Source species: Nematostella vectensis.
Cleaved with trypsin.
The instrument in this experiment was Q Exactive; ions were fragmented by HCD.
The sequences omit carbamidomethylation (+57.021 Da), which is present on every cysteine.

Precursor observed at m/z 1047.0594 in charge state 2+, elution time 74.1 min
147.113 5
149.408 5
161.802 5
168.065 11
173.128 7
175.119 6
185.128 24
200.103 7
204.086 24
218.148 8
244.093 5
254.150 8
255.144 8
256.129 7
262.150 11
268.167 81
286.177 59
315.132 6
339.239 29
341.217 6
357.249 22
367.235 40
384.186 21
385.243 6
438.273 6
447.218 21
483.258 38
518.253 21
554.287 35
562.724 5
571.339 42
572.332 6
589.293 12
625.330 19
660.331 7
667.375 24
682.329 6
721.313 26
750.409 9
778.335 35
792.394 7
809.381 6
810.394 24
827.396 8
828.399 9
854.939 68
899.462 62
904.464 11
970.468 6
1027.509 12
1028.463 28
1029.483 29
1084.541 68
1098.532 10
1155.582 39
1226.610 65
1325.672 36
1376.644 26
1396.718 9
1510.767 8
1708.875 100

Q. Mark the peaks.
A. 147.113 y1, 218.148 y2, 447.218 y5, 518.253 y6, 589.293 y7, 660.331 y8, 899.462 y11, 1027.509 y13, 1084.541 y14, 1155.582 y15, 1226.610 y16, 1325.672 y17, 1396.718 y18, 1510.767 y20, 1708.875 y22, 854.939 y22(2+), 904.464 y23(2+), 185.128 b2, 286.177 b3, 385.243 b4, 268.167 b3-18, 367.235 b4-18, 750.409 b9-18, 357.249 a4, 200.103 int(AAG), 244.093 int(GDA), 256.129 int(PTG), 384.186 int(PTGGA), 483.258 int(PTGGAV)

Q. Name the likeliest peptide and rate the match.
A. LATVPTGGAVAAGGAPAAAAAGGDAK, very strong

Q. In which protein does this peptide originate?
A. Large ribosomal subunit protein P2 (NEMVEDRAFT_v1g160310, A7RLY2), residues 62 to 87.

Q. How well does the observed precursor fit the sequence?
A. The deviation from the calculated m/z of 1047.0529 is +6.2 ppm.

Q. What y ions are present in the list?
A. y1, y2, y5, y6, y7, y8, y11, y13, y14, y15, y16, y17, y18, y20, y22 and y23.

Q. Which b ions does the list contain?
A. b2, b3 and b4.